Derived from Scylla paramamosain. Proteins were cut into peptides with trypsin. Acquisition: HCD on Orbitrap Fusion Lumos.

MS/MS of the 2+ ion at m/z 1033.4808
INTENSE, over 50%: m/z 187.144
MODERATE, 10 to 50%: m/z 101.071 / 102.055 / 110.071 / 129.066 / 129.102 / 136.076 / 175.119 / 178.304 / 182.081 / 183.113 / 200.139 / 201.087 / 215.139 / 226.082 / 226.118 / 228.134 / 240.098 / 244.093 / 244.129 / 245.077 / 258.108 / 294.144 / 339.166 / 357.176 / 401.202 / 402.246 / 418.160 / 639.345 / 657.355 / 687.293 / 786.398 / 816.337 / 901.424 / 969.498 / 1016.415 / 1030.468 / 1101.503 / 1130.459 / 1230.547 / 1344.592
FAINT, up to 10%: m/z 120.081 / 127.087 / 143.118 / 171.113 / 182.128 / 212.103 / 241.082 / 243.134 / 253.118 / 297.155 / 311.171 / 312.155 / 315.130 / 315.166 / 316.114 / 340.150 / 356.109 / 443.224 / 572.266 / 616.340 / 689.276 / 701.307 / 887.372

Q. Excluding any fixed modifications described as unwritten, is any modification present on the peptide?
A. No, nothing to report.

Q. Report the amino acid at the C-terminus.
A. That is tyrosine (Y).

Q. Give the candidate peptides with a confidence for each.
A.
1. TLADKQEDEAENIEQVAY - 99%

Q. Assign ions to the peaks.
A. {"imm. Q": 101.071, "imm. E": 102.055, "imm. Y": 136.076, "y1": 182.081, "a2": 187.144, "b2": 215.139, "y2": 253.118, "int AEN": 315.130, "int ADK": 315.166, "int DEA": 316.114, "int ENI-H2O": 339.166, "int ENI": 357.176, "b4": 401.202, "int ADKQ": 443.224, "b6-H2O": 639.345, "b6": 657.355, "b7": 786.398, "b8": 901.424, "b9": 1030.468, "b10": 1101.503, "b11": 1230.547, "b12": 1344.592}

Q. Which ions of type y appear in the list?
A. y1 and y2.

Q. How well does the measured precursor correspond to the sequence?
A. The error is -0.8 ppm relative to the theoretical m/z of 1033.4817.

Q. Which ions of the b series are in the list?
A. b2, b4, b6, b7, b8, b9, b10, b11 and b12.